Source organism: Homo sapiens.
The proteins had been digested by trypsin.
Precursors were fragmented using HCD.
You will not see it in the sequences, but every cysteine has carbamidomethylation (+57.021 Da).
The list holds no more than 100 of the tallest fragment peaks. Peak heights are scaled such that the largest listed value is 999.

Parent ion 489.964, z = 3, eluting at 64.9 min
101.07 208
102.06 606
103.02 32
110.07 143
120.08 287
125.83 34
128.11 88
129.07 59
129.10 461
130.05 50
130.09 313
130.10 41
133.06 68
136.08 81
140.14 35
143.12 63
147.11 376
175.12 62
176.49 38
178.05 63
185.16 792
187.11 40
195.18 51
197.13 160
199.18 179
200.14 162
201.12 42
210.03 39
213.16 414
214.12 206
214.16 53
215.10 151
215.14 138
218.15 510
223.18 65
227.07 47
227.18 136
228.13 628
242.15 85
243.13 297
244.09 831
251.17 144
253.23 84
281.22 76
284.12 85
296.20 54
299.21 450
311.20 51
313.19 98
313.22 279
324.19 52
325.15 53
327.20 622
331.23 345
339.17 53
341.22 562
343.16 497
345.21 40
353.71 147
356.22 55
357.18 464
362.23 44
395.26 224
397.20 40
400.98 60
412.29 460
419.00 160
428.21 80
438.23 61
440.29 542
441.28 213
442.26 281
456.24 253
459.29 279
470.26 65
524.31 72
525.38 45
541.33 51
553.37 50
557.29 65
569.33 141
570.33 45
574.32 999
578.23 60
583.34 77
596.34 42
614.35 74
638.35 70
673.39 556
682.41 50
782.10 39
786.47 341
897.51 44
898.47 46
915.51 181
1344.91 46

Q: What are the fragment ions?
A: 101.07 -> imm(Q), 102.06 -> imm(E), 129.10 -> y1-H2O, 130.09 -> y1-NH3, 147.11 -> y1, 185.16 -> a2, 200.14 -> y2-H2O, 201.12 -> y2-NH3, 213.16 -> b2, 214.12 -> int. VGG, 218.15 -> y2, 228.13 -> int. GGL, 299.21 -> a4, 313.19 -> int. QLA, 313.22 -> y3-H2O, 327.20 -> b4, 331.23 -> y3, 341.22 -> int. GGLI, 343.16 -> int. VDQ, 356.22 -> int. LIE, 357.18 -> int. DQL, 412.29 -> a5, 428.21 -> int. DQLA, 440.29 -> b5, 441.28 -> y4-H2O, 442.26 -> y4-NH3, 456.24 -> int. LVDQ, 459.29 -> y4, 525.38 -> a6, 553.37 -> b6, 557.29 -> y5-NH3, 574.32 -> y5, 673.39 -> y6, 682.41 -> b7, 786.47 -> y7, 897.51 -> y8-H2O, 898.47 -> y8-NH3, 915.51 -> y8

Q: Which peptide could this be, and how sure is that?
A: IVGGLIELVDQLAK
Reliability: 0.99